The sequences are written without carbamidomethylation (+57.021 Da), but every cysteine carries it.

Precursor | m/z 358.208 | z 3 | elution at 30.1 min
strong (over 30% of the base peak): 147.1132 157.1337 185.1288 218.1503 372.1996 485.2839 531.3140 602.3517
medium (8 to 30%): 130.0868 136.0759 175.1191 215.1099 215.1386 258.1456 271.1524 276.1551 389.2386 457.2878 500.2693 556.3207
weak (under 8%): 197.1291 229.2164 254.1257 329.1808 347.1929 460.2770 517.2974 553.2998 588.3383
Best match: NRTLAQLEK, probability 0.99
PTMs: none | Formula: C45H81N15O15 | Calculated monoisotopic mass: 1071.6037 Da | Intensity explained: 58% | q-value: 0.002 | Order not shown by the fragments: N1-R2
Peak assignments: 130.0868: y1-17; 147.1132: y1; 157.1337: int LA-28; 185.1288: int LA; 197.1291: int TL-18; 215.1386: int TL; 254.1257: b2-17; 258.1456: y2-18; 271.1524: b2; 276.1551: y2; 372.1996: b3; 389.2386: y3; 457.2878: a4; 485.2839: b4; 500.2693: y4-17; 517.2974: y4; 556.3207: b5; 588.3383: y5

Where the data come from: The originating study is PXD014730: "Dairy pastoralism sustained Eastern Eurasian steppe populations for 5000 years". Recorded for this sample: organism: Homo sapiens (ancient); material: dental calculus; extract: demineralized, SP3 protein extraction. Protease: trypsin. These spectra were measured on Q Exactive.